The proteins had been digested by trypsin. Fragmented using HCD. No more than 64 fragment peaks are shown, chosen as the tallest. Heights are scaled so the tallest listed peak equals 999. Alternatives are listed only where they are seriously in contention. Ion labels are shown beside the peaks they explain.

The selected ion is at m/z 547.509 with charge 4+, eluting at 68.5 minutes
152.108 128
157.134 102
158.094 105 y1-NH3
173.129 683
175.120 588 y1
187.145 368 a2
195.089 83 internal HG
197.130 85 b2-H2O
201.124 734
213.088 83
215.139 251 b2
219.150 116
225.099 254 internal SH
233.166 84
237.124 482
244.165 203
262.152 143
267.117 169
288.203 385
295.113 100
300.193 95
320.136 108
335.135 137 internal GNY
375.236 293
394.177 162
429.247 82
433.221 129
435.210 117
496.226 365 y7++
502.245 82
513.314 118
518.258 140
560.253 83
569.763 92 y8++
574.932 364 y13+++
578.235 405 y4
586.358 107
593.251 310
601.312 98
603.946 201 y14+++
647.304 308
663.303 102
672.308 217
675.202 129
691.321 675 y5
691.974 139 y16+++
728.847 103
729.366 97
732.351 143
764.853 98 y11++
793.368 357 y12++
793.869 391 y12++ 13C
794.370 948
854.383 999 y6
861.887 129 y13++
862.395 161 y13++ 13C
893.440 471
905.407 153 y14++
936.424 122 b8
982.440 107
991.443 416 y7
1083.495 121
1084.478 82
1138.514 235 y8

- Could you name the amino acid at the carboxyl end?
  Arginine, symbol R.

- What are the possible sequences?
  1. LTYSHGNYLFHYIC[Carbamidomethyl]QDR	99%
Further peaks fit a co-eluting peptide: SLVFEDDLR [z=2] - b2 201.124, y2 288.203, b3 300.193, y4 518.258, y5 647.304, y6 794.370, y7 893.440